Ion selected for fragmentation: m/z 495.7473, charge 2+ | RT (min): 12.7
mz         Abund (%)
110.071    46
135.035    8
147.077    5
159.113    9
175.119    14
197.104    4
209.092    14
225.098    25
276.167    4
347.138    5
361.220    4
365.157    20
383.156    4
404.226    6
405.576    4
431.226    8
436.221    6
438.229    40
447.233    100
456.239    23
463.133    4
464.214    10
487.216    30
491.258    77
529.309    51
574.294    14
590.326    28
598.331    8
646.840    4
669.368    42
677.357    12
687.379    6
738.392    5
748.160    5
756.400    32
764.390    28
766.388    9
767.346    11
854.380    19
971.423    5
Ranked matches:
#1 EPSSVSQTR	0.99
Modified residues: none | Error: +2.3 ppm | Matched intensity: 26% | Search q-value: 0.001 | Source protein: Utrophin (UTRN, P46939) | Protein's organism: Homo sapiens | Residues the ladder does not order: none
Peak identities: 175.119 y1; 209.092 b2-18; 276.167 y2; 383.156 b4-18; 404.226 y3; 431.226 y8^2; 491.258 y4; 590.326 y5; 677.357 y6; 764.390 y7

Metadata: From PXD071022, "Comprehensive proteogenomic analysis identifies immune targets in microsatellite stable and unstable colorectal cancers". Sample organism: Homo sapiens. Experimental condition: material: primary tumor tissue (colon); clinical group: colorectal adenocarcinoma; extract: HLA class I peptides (W6/32 immunoprecipitation). The peptides were analyzed without enzymatic digestion. The mass spectrometer was Orbitrap Ascend.